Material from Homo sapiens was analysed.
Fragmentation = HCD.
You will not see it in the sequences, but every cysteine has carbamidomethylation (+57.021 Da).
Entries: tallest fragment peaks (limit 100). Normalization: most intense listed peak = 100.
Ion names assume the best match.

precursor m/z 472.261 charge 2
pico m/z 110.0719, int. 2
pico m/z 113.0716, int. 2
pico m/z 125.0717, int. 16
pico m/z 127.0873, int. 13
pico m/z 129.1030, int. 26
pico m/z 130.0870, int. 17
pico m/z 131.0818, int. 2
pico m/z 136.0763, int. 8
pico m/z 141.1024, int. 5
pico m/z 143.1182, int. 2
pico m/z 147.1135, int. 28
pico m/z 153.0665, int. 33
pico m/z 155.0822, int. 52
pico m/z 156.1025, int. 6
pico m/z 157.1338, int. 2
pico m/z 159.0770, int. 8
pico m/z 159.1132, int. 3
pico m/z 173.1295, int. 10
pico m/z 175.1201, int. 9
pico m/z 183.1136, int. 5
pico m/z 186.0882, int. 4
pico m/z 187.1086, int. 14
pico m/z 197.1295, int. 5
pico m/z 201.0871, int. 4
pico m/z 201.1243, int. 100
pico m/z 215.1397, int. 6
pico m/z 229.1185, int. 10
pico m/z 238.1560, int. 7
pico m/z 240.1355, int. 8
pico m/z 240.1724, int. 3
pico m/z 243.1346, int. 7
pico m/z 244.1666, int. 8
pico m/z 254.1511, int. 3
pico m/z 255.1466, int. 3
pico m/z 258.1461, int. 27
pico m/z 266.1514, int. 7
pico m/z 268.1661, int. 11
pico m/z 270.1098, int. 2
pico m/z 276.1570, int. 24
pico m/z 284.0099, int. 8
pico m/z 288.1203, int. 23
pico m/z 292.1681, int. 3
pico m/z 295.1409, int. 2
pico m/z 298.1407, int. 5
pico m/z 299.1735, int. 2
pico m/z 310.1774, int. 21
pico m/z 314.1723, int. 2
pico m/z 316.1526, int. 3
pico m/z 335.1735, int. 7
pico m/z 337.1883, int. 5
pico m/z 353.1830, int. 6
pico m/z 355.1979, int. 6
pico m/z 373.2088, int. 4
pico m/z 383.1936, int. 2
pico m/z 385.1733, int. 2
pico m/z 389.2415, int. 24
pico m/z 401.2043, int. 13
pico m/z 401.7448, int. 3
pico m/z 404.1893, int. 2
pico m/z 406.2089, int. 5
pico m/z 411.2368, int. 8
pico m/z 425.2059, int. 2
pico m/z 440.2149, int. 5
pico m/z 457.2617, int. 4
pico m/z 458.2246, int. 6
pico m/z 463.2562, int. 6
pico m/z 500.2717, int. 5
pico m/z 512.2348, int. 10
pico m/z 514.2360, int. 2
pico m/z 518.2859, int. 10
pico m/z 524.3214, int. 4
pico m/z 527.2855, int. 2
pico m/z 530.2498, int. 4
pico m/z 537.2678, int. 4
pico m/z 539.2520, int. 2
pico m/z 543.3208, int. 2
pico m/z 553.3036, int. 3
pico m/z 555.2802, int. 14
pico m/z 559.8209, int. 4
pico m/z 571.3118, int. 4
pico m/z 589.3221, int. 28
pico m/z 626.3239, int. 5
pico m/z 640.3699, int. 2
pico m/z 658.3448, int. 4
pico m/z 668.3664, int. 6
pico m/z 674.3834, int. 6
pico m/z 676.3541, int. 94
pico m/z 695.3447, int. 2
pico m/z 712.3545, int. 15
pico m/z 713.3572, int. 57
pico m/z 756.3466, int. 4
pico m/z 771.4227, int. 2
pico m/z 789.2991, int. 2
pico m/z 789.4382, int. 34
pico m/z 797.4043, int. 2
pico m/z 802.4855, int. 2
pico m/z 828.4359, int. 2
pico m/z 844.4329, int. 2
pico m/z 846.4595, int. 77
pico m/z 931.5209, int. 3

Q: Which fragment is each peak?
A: 147.1135 (y1 +K); 276.1570 (y2 +E); 389.2415 (y3 +I); 518.2859 (y4 +E); 589.3221 (y5 +A); 676.3541 (y6 +S); 789.4382 (y7 +L); 846.4595 (y8 +G); 155.0822 (b2 +PG); 268.1661 (b3 +L); 355.1979 (b4 +S); 555.2802 (b6 +AE); 668.3664 (b7 +I); 797.4043 (b8 +E); 129.1030 (y1-H2O); 130.0870 (y1-NH3); 258.1461 (y2-H2O); 500.2717 (y4-H2O); 571.3118 (y5-H2O); 658.3448 (y6-H2O); 771.4227 (y7-H2O); 337.1883 (b4-H2O); 537.2678 (b6-H2O); 127.0873 (a2); 240.1724 (a3); 527.2855 (a6); 640.3699 (a7); 463.2562 (p-H2O^2+); 131.0818 (int SA-CO); 159.0770 (int SA); 173.1295 (int LS-CO); 183.1136 (int LS-H2O); 201.0871 (int AE); 201.1243 (int LS); 215.1397 (int EI-CO); 243.1346 (int EI); 270.1098 (int SAE-H2O); 288.1203 (int SAE); 314.1723 (int AEI); 401.2043 (int LSAE)

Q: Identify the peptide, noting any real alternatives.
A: PGLSAEIEK
Confidence: high, 99%

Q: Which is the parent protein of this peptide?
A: Protein tyrosine phosphatase domain-containing protein 1 (PTPDC1, A2A3K4), residues 314 to 322.

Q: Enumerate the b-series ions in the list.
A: b2, b3, b4, b6, b7 and b8.